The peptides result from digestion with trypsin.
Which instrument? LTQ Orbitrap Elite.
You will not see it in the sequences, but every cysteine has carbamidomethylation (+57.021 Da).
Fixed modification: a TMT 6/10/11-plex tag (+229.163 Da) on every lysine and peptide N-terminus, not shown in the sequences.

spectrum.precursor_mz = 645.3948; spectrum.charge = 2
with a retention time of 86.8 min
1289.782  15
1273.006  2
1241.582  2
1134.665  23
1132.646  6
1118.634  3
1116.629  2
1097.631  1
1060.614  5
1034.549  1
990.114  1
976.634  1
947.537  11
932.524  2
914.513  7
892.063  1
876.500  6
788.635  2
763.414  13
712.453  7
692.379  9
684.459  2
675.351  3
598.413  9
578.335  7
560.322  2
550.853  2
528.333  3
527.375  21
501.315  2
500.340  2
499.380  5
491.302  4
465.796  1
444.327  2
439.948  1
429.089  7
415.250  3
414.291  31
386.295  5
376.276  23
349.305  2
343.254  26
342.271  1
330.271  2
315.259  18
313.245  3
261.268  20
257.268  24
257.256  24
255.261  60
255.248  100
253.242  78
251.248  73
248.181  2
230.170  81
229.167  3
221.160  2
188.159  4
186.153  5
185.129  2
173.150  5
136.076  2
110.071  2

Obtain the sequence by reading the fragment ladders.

Precursor m/z 645.3948 at 2+ works out to 1288.775 Da neutral mass.

y-ion series, C-terminus onward, starting at 19.018 (water plus a proton):
y1 376.276: +357.258 = K(+229.16)
y2 491.302: +115.026 = D
y3 578.335: +87.033 = S
y4 692.379: +114.044 = N
y5 763.414: +71.035 = A
y6 876.500: +113.086 = L/I
y7 947.537: +71.037 = A
Beyond the last y ion, up to the whole peptide (MH+): 342.25 = L/I with the terminal +229.16

For the b series, read from the N-terminus and start from a proton (1.007):
b1 343.254: +342.247 = L/I with the terminal +229.16
b2 414.291: +71.037 = A
b3 527.375: +113.084 = L/I
b4 598.413: +71.038 = A
b5 712.453: +114.040 = N
b7 914.513: +202.060 = a gap that could be A + M, or D + S
From the end of the b ladder to the whole peptide (MH+, less water): 357.26 = K(+229.16)

It matches LALANSDK, which is 1288.776 Da by calculation. The steps do not tell L from I, so the letters chosen there are not shown by the ladders.

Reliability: 99%
Fragment assignments: 230.170 -> cleaved tag | 315.259 -> a1 | 343.254 -> b1 | 376.276 -> y1 | 386.295 -> a2 | 414.291 -> b2 | 491.302 -> y2 | 499.380 -> a3 | 527.375 -> b3 | 560.322 -> y3-18 | 578.335 -> y3 | 598.413 -> b4 | 675.351 -> y4-17 | 684.459 -> a5 | 692.379 -> y4 | 712.453 -> b5 | 763.414 -> y5 | 876.500 -> y6 | 914.513 -> b7 | 947.537 -> y7 | 1289.782 -> prec